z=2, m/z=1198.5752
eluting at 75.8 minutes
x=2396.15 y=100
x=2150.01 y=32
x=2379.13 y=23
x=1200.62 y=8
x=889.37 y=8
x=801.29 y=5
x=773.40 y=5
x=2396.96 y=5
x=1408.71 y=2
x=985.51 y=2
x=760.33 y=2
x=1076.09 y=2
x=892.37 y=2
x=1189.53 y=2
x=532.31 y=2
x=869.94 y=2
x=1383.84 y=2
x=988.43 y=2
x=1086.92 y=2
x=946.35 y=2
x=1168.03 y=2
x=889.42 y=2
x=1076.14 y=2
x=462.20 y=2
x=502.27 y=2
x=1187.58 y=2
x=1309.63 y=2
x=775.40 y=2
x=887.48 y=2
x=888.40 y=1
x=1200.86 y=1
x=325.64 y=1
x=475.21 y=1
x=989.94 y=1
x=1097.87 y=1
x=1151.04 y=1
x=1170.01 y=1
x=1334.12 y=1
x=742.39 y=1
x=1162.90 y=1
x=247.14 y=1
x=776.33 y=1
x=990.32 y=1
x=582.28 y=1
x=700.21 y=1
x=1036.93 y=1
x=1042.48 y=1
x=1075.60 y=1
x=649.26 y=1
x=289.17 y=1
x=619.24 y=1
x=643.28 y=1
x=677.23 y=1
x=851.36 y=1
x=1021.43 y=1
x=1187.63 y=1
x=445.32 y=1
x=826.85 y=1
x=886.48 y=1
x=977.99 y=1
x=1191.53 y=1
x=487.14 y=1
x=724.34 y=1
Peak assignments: parent 2396.15, y18 2150.01, y7 889.37, b12 1408.71, y6 760.33, y8 988.43, b11 1309.63, b2 247.14, y2 289.17
Ranking:
* FVPLDQM(ox)YSLVVVEDNQNNR - 0.90
Modifications: oxidation on M7
Elemental formula: C104H162N28O35S
Calculated mass: 2395.1478 Da
Precursor mass error: -5.0 ppm
Protein: Alpha-2-macroglobulin-like (LOC113067880, A0A6P6MHE1)
Location: 174-193
Precursor neutral mass: 2395.136 Da
Residues the ladder does not order: F1-V2, P3-V11, D15-N18, N19-R20

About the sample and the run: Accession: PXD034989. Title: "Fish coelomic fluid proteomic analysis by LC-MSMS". Proteolytic enzyme: trypsin. These spectra were measured on timsTOF Pro.